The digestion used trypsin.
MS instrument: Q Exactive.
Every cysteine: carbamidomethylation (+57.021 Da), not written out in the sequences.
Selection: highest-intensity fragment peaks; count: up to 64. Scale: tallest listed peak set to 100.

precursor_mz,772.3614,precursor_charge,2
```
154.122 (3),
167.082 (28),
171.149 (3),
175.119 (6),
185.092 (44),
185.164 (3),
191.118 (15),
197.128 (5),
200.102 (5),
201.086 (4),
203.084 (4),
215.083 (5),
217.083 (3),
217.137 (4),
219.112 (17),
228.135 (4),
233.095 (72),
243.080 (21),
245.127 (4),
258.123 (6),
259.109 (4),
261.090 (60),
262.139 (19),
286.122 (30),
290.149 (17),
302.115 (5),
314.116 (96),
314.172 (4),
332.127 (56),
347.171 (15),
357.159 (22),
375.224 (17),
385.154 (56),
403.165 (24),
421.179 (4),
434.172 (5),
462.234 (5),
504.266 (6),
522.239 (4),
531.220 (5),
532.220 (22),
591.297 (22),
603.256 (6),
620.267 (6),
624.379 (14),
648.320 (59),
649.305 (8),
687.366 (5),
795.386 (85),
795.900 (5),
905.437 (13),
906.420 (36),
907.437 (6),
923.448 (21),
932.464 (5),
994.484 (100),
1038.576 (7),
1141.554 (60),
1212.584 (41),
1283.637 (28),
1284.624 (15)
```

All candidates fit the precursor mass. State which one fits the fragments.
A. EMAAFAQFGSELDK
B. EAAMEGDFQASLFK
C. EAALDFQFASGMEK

EMAAFAQFGSELDK, labeled A. For the b and y ions, the match counts are 14 for A, 3 for B and 1 for C.

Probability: 0.99
Fragment matches:
191.118,int AF-CO
200.102,int AQ
203.084,int MA
217.083,int SE
219.112,int AF
233.095,a2
243.080,b2-H2O
261.090,b2
262.139,y2
290.149,int AAF
314.116,b3-H2O
332.127,b3
347.171,int FAQ
375.224,y3
385.154,b4-H2O
403.165,b4
504.266,y4
532.220,b5-H2O
591.297,y5
603.256,b6-H2O
648.320,y6
795.386,y7
905.437,y8-H2O
906.420,y8-NH3
923.448,y8
994.484,y9
1141.554,y10
1212.584,y11
1283.637,y12